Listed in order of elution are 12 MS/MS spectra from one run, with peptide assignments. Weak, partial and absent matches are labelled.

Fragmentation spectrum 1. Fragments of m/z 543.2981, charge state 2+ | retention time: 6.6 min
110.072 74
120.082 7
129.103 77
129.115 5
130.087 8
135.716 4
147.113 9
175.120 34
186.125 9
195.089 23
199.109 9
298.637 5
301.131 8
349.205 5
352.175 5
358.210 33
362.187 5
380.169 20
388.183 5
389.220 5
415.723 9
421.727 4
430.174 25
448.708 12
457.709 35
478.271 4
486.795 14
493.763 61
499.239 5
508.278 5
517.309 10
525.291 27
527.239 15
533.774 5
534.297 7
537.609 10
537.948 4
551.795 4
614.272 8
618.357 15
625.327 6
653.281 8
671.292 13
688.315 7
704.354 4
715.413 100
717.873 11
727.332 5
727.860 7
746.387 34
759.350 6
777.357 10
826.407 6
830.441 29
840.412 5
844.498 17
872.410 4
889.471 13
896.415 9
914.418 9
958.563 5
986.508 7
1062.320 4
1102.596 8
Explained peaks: y1 147.113; y6 704.354; y8 889.471; y9 986.508; y9++ 493.763; b8 826.407; y1-H2O 129.103; y1-NH3 130.087; p-H2O++ 534.297
Sequence: VPGKEDAELK
Certainty: likely
Not ruled out: none
Probably co-isolated: HGGGAFSGKDPTKVDR (3+), giving y1 175.120; b2 195.089; b5 380.169; y3 389.220; y4 517.309; b6 527.239; b7 614.272; y5 618.357; b8 671.292; y6 715.413; y7 830.441; b10 914.418; y10 1102.596

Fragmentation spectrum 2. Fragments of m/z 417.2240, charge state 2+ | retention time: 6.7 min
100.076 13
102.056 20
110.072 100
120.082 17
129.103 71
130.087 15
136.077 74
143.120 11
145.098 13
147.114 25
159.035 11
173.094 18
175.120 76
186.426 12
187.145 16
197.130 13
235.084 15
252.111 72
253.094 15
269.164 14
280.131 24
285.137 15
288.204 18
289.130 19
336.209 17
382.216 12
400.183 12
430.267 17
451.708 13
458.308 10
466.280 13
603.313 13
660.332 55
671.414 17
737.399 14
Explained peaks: none made
Sequence: unassigned

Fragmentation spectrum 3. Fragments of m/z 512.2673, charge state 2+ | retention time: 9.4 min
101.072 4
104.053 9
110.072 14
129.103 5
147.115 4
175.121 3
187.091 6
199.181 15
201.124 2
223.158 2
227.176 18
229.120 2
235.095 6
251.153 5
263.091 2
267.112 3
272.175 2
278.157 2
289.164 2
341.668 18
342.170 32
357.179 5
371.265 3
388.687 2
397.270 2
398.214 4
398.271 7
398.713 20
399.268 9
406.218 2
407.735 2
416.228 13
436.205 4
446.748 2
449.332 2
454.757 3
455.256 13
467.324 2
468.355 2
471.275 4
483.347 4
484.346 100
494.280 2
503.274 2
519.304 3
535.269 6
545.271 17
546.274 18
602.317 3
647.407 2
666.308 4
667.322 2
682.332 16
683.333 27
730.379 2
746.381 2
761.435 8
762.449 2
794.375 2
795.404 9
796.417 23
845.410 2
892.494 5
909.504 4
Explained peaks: none made
Sequence: no confident match

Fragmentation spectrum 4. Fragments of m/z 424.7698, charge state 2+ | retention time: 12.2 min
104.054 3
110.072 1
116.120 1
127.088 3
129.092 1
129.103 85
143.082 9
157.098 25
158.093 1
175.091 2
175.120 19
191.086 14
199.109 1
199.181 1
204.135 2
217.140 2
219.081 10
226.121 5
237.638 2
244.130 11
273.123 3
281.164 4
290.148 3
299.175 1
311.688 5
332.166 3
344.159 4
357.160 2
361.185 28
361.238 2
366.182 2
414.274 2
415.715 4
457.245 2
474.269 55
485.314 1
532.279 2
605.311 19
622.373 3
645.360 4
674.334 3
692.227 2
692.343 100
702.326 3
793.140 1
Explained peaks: none made
Sequence: no peptide assigned
Some peaks fit a peptide that may have been co-isolated: GVSMIADR (2+), giving b2 157.098; y1 175.120; b3 244.130; y2 290.148; y3 361.185; y4 474.269; y5 605.311; y6 692.343

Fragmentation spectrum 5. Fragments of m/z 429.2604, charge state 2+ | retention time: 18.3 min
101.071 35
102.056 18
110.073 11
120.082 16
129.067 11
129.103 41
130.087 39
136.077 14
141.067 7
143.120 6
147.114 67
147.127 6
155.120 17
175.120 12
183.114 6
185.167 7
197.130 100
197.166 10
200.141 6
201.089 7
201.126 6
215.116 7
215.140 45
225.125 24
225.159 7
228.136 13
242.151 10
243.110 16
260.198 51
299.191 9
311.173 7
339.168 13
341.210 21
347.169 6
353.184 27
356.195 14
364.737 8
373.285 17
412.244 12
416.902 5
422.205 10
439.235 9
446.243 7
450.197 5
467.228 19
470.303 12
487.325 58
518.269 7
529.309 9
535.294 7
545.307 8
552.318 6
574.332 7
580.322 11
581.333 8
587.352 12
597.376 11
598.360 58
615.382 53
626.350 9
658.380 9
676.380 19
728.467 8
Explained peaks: y1 147.114; y2 260.198; y3 373.285; y4 487.325; y5 615.382; y6 728.467; y6++ 364.737; y1-H2O 129.103; y1-NH3 130.087; y4-NH3 470.303; y5-NH3 598.360; b2-H2O 225.125; b3-H2O 353.184; b4-H2O 467.228; a1 102.056; a2 215.140; int. NI-CO 200.141; int. QN-CO 215.116; int. NI 228.136; int. LQ 242.151; int. QN 243.110; int. LQN 356.195; Imm-Q 101.071
Sequence: ELQNILK
Certainty: confident
Not ruled out: none
Error: +5.2 ppm | Cleavages seen: 6 of 6 | Protein match: Nuclease SbcCD subunit C (DEACI_0396, A0A8S0VVR2)

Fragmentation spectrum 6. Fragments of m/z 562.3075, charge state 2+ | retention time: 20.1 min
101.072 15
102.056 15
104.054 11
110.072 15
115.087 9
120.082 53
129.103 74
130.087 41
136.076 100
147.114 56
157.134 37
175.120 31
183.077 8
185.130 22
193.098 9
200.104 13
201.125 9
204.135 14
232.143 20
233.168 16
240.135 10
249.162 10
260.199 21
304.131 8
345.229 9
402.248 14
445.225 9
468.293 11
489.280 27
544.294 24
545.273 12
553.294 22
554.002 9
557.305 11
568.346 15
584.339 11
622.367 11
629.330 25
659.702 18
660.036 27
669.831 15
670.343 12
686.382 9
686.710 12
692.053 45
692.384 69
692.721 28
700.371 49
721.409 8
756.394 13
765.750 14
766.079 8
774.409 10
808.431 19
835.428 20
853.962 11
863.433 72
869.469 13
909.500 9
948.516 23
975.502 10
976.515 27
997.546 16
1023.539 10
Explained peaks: none made
Sequence: no reliable match

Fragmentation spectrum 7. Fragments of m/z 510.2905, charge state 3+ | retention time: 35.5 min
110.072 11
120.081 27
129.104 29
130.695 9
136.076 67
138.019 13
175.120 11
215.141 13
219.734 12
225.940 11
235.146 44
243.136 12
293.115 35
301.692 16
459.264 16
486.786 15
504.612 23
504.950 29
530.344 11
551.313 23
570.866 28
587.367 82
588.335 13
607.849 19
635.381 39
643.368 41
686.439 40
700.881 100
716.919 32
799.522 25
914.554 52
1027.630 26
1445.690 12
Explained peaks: none made
Sequence: no peptide assigned

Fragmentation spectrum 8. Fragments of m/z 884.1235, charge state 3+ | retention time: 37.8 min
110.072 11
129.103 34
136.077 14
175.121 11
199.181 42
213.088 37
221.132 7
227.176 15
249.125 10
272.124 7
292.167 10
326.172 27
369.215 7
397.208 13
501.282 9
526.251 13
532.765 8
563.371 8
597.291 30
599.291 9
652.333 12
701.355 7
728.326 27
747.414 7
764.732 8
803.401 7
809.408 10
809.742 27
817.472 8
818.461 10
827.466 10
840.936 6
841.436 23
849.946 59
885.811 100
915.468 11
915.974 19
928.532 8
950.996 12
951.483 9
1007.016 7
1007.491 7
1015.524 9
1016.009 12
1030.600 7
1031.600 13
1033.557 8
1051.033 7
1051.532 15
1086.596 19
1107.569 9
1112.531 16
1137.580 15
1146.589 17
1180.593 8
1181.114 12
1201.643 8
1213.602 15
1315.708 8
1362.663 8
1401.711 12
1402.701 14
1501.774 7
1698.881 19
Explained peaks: none made
Sequence: not identified
Some peaks fit a peptide that may have been co-isolated: IIPDLAEAMPTVSNNGTTYTFKLR (3+), giving y1 175.121; b2 227.176; y4 563.371; y7 928.532; y9 1086.596; y12 1401.711; y15 1698.881

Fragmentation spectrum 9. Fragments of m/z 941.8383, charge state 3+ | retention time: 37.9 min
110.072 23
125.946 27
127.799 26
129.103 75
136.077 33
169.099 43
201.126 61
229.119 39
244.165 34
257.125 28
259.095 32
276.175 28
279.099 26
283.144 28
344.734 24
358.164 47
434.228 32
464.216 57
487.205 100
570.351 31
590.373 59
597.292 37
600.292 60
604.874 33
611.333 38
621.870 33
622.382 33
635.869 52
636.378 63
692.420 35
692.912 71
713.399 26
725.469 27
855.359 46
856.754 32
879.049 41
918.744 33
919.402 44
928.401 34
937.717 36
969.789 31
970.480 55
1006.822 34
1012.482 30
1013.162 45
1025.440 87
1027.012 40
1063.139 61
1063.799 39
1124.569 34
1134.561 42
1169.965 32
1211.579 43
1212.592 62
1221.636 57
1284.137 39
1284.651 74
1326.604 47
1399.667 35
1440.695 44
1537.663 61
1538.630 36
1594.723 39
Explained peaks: none made
Sequence: none found

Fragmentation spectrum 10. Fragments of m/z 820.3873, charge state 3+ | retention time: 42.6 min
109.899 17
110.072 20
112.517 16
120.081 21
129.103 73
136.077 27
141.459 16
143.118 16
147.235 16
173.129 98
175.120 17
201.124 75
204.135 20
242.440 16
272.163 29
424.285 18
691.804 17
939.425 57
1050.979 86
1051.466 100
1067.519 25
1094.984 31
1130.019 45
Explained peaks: none made
Sequence: unidentified

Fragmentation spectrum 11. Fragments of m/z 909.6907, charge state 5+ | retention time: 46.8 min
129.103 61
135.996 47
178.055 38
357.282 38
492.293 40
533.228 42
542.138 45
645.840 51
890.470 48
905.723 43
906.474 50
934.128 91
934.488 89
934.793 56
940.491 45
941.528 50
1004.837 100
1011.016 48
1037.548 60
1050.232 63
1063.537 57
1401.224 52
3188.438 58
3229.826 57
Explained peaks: none made
Sequence: unidentified

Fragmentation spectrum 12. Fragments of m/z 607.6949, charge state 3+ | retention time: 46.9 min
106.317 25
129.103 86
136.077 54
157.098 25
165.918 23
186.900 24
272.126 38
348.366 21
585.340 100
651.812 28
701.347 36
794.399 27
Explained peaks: y5 585.340; b2 157.098; b3 272.126; a2 129.103
Sequence: GVDIPLSVLQTLPEALR
Certainty: possible
Not ruled out: none

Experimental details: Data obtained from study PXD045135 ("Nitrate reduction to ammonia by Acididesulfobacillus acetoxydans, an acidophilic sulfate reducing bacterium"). Organism: Acididesulfobacillus acetoxydans. Sample conditions: strain: DSM 29876; material: cells; medium: anoxic basal medium with glycerol and yeast extract; time: mid-exponential phase; treatment: nitrate as electron acceptor (20 mM nitrate). enzyme=trypsin. Run on Orbitrap Exploris 480, fragmented with HCD.